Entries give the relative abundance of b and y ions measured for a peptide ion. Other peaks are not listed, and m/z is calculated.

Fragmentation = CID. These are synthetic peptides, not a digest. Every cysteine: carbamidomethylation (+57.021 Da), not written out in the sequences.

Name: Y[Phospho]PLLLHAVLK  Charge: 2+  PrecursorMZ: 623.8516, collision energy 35
[
260.197  20 [y(2)]
284.184  3 [y(5) 2+]
341.090  21 [b(2)]
359.265  29 [y(3)]
397.268  6 [y(7) 2+]
409.204  6 [b(6) 2+]
430.302  12 [y(4)]
444.723  2 [b(7) 2+]
454.174  37 [b(3)]
494.257  9 [b(8) 2+]
502.337  31 [y(9) 2+]
550.799  9 [b(9) 2+]
567.361  80 [y(5)]
680.445  100 [y(6)]
793.529  53 [y(7)]
817.401  13 [b(6)]
888.438  16 [b(7)]
906.614  21 [y(8)]
987.506  34 [b(8)]
1003.666  8 [y(9)]
1100.590  40 [b(9)]
]

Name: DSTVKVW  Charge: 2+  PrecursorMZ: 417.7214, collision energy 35
[
203.066  40 [b(2)]
205.097  30 [y(1)]
304.114  20 [b(3)]
316.692  20 [y(5) 2+]
403.182  30 [b(4)]
432.261  40 [y(3)]
531.277  80 [b(5)]
630.346  50 [b(6)]
632.377  100 [y(5)]
]

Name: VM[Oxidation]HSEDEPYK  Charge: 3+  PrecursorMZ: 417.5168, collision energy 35
[
147.113  9 [y(1)]
192.589  3 [b(3) 2+]
204.118  15 [y(3) 2+]
236.105  3 [b(4) 2+]
247.111  1 [b(2)]
268.639  4 [y(4) 2+]
300.626  27 [b(5) 2+]
310.176  5 [y(2)]
326.153  12 [y(5) 2+]
358.139  49 [b(6) 2+]
384.170  23 [b(3)]
390.674  11 [y(6) 2+]
407.229  100 [y(3)]
434.190  9 [y(7) 2+]
471.202  33 [b(4)]
502.720  24 [y(8) 2+]
536.271  21 [y(4)]
552.719  11 [b(9) 2+]
576.237  87 [y(9) 2+]
600.245  8 [b(5)]
651.298  51 [y(5)]
715.272  12 [b(6)]
780.341  5 [y(6)]
844.314  9 [b(7)]
867.373  4 [y(7)]
]